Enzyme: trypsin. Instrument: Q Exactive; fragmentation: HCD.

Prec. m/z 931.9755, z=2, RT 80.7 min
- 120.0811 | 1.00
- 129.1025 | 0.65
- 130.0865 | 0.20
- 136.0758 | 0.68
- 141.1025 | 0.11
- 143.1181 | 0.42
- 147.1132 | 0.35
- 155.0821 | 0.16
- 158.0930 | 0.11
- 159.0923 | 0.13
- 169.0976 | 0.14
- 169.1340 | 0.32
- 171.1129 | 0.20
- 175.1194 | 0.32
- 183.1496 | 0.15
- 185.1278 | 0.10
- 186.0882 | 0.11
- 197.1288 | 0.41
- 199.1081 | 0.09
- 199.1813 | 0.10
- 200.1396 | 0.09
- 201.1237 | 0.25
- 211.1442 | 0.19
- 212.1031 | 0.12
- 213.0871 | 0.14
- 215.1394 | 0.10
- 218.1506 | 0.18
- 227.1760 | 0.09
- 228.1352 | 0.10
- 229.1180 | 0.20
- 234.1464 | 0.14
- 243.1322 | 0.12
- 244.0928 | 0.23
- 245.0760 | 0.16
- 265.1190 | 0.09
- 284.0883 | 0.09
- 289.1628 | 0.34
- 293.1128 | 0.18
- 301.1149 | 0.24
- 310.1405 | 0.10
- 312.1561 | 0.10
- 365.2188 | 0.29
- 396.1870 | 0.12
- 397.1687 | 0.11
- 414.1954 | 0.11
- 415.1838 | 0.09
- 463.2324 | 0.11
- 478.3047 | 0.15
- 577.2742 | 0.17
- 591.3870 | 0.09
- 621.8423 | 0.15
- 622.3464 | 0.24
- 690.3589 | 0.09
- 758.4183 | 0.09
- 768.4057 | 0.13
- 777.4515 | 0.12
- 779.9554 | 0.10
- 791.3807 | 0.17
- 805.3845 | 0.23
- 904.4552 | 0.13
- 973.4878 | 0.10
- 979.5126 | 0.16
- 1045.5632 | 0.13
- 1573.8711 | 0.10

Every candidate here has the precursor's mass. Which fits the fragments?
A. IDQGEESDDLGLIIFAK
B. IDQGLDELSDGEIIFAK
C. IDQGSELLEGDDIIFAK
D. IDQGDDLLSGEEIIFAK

Best fit: B
The matched b and y ions number 7 for A, 9 for B, 7 for C and 7 for D.

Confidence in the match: very high
Peak assignments:
- 120.08: Imm-F
- 129.10: y1-H2O
- 147.11: y1
- 365.22: y3
- 201.12: a2
- 301.11: int. DQG
- 229.12: b2
- 130.09: y1-NH3
- 218.15: y2
- 979.51: y9
- 478.30: y4
- 777.45: y7
- 396.19: b4-H2O
- 397.17: b4-NH3
- 414.20: b4
- 200.14: y2-H2O
- 415.18: int. GLDE
- 591.39: y5